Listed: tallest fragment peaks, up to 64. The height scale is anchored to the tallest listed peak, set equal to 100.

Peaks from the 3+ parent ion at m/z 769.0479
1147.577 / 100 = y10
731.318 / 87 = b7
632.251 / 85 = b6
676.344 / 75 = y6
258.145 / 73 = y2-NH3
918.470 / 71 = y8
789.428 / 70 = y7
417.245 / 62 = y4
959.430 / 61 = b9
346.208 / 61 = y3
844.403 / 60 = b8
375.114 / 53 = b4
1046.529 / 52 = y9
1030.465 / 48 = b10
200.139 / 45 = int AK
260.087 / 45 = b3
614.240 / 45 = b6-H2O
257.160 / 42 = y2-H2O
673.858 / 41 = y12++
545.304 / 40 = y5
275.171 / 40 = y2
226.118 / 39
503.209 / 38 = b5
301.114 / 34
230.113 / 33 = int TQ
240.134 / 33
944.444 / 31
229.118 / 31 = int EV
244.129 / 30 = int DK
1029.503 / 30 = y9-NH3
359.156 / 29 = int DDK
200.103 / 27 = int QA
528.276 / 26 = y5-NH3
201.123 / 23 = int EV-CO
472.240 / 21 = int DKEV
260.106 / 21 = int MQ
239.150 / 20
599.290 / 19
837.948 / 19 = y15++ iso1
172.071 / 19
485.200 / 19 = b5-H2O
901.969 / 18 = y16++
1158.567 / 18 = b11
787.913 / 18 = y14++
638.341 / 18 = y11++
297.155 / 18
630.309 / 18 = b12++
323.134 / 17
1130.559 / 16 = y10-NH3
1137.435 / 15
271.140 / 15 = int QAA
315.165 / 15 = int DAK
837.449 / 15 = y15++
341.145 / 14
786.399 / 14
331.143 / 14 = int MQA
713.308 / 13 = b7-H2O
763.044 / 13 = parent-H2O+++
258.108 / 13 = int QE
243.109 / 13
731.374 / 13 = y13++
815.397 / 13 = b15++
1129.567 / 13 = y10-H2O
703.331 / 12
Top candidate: SGDDKEVIDAKTQELMQAAQK [99%]
Modifications: none
Molecular formula: C95H161N27O37S
Precursor mass error: -2.1 ppm
Protein match: Chaperone protein DnaK (dnaK, B6EKA1)
Residues: 576-596
Species: Aliivibrio salmonicida
Order not fixed by the main ion series: S1-D3, Q20-K21

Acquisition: In terms of species, the sample is from Aliivibrio salmonicida LFI1238. Sample conditions: strain: LFI1238; medium: minimal medium with 1% beta-chitin as sole carbon source; time: mid-exponential phase. Protein digestion was performed with trypsin. The mass spectrometer used was Q Exactive, with HCD as the fragmentation method.